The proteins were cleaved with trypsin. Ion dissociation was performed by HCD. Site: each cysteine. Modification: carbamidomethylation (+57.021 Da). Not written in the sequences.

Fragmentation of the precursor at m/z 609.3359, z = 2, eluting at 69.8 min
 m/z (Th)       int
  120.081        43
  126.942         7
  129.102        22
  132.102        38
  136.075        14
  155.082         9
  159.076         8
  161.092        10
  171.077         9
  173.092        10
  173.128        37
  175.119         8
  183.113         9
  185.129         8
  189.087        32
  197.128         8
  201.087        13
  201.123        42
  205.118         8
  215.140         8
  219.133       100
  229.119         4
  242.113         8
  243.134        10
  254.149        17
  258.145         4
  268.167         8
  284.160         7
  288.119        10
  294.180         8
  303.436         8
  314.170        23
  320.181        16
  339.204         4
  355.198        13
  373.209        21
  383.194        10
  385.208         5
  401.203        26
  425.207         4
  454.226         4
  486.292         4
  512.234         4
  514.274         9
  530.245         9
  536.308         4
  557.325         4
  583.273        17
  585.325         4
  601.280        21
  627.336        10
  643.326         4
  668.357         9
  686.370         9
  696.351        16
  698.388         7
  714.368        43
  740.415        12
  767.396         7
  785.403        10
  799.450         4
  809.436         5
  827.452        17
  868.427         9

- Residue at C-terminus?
  L/I (leucine or isoleucine).

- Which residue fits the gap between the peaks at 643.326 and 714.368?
  The gap amounts to 71.042; the matching residue is alanine (A) at residue mass 71.037.

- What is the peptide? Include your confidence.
    LSAEIEALATSL	98%

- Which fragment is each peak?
  132.102 (y1); 219.133 (y2); 320.181 (y3); 201.123 (b2); 401.203 (b4); 643.326 (b6); 714.368 (b7); 827.452 (b8); 373.209 (y4-H2O); 486.292 (y5-H2O); 557.325 (y6-H2O); 686.370 (y7-H2O); 799.450 (y8-H2O); 183.113 (b2-H2O); 254.149 (b3-H2O); 383.194 (b4-H2O); 696.351 (b7-H2O); 809.436 (b8-H2O); 173.128 (a2); 155.082 (internal AT-H2O); 159.076 (internal SA); 161.092 (internal TS-CO); 171.077 (internal TS-H2O); 173.092 (internal AT); 185.129 (internal AL); 189.087 (internal TS); 201.087 (internal AE); 215.140 (internal EI-CO); 243.134 (internal EI); 288.119 (internal SAE); 314.170 (internal AEI); 385.208 (internal EALA)

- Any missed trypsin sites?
  Missed cleavages: none.

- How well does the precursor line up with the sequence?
  With a calculated m/z of 609.3348, the error comes to +1.8 ppm.

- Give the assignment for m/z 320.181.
  The peak at m/z 320.181 is the ion y3, which here means the last 3 residues (TSL), charge 1+.